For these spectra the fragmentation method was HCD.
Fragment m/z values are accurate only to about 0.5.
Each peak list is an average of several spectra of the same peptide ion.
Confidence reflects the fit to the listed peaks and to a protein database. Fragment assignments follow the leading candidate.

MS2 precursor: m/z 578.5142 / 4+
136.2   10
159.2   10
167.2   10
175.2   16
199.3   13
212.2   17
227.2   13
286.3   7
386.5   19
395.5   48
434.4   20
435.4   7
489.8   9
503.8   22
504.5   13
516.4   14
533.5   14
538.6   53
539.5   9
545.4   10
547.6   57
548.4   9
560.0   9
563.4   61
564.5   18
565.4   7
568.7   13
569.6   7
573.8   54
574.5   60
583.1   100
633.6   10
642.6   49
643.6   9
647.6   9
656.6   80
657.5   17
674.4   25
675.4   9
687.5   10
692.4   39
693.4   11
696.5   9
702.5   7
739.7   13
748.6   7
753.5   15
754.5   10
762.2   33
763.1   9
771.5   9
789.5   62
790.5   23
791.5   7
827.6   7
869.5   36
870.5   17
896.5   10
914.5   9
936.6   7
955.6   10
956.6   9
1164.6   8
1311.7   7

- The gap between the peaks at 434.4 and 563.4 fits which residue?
  The spacing of 129.0 matches glutamate (E), whose residue mass is 129.0.

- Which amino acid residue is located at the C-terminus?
  Arginine, symbol R.

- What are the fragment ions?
  - 136.2: Imm-Y
- 159.2: Imm-W
- 175.2: y1
- 286.3: y2-17
- 395.5: y6^2
- 434.4: y3
- 503.8: b7^2
- 545.4: y4-18
- 547.6: b8^2
- 563.4: y4
- 564.5: y4+i
- 583.1: b9^2
- 647.6: b10-18^2
- 656.6: b10^2
- 674.4: y5-18
- 675.4: y5-18+i
- 692.4: y5
- 693.4: y5+i
- 762.2: b12^2
- 789.5: y6
- 790.5: y6+i
- 869.5: b6
- 870.5: b6+i
- 1164.6: b9
- 1311.7: b10

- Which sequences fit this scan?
  RYFTWDHSAFPNPEEMQR [99%]

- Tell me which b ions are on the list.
  b6, b7, b8, b9, b10 and b12.

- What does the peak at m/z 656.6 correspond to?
  The ion b10^2 accounts for m/z 656.6: the first 10 residues (RYFTWDHSAF), charge 2+.

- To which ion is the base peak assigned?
  m/z 583.1 is identified as b9^2, representing the first 9 residues (RYFTWDHSA), charge 2+.

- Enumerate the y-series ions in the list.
  y1, y3, y4, y5 and y6.